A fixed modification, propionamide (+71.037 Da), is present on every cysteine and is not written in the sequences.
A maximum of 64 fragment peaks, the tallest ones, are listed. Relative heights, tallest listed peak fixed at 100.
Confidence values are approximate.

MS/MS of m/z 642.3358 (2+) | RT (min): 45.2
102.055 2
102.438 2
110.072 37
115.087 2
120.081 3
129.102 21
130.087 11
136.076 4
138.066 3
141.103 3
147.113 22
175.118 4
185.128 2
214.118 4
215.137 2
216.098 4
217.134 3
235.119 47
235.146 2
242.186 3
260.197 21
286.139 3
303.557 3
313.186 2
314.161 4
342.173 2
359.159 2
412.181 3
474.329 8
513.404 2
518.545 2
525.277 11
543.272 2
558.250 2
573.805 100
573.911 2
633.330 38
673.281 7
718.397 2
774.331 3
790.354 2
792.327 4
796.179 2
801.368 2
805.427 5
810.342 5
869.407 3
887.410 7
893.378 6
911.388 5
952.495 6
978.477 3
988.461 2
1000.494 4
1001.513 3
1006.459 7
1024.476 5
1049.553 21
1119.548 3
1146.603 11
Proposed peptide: HPPFSEDTILK, probability 99%
Chemical formula: C59H90N14O18; Monoisotopic mass: 1282.6558 Da; Bonds covered: 9 of 10; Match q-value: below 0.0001; Species: Bos taurus
Labelled peaks: E immonium at 102.055 | H immonium at 110.072 | F immonium at 120.081 | y1-H2O at 129.102 | y1-NH3 at 130.087 | y1 at 147.113 | TI internal at 215.137 | b2 at 235.119 | y2-H2O at 242.186 | y2 at 260.197 | b3-H2O at 314.161 | y4 at 474.329 | y9(2+) at 525.277 | y10(2+) at 573.805 | precursor-H2O(2+) at 633.330 | PPFSED internal at 673.281 | y6 at 718.397 | b7-H2O at 792.327 | y7 at 805.427 | b7 at 810.342 | b8-H2O at 893.378 | b8 at 911.388 | y8 at 952.495 | b9-H2O at 1006.459 | b9 at 1024.476 | y9 at 1049.553 | b10-H2O at 1119.548 | y10 at 1146.603

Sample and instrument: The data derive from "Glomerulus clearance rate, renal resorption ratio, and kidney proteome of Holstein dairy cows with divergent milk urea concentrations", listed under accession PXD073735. Source species: Bos taurus. Recorded for this sample: strain: German Holstein; material: kidney cortex and medulla; medium: total mixed ration, 15% crude protein. The protease used was trypsin. Source instrument: Q Exactive HF.